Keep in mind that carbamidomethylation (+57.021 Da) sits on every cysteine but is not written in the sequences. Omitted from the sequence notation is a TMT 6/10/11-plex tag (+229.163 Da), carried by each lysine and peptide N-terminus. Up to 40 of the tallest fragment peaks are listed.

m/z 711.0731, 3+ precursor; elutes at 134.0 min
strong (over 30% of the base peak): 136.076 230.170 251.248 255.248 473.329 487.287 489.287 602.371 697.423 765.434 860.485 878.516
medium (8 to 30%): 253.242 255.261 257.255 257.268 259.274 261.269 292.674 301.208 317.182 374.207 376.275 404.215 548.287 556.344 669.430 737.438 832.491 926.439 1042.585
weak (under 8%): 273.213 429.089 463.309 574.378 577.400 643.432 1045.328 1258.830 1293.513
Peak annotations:
y2: 473.329
immonium Y: 136.076
b5: 765.434
b4: 602.371
b6: 878.516
whole tag: 230.170
b3: 489.287
y1: 376.275
a5: 737.438
y4: 643.432
a4: 574.378
Best candidate: STALYIYTSGTTGLPK - probable
Modified residues: only the fixed ones
Monoisotopic mass: 2130.1978 Da
Backbone bonds with an ion: 7 of 15
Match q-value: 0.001
Source protein: Long-chain-fatty-acid--CoA ligase (A0A3Q2E8G2)
Residues: 241-256
Species: Cyprinodon variegatus

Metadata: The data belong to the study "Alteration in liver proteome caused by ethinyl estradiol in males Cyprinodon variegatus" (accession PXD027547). Sample species: Cyprinodon variegatus. Sample details: run type: fraction series; material: liver; sex: male; TMT mix: 5 ethinyl estradiol 100 ng/L pools and 5 solvent control (DMSO) pools; time: 7 days exposure. Digestion enzyme: trypsin. Acquisition was done on LTQ Orbitrap Elite.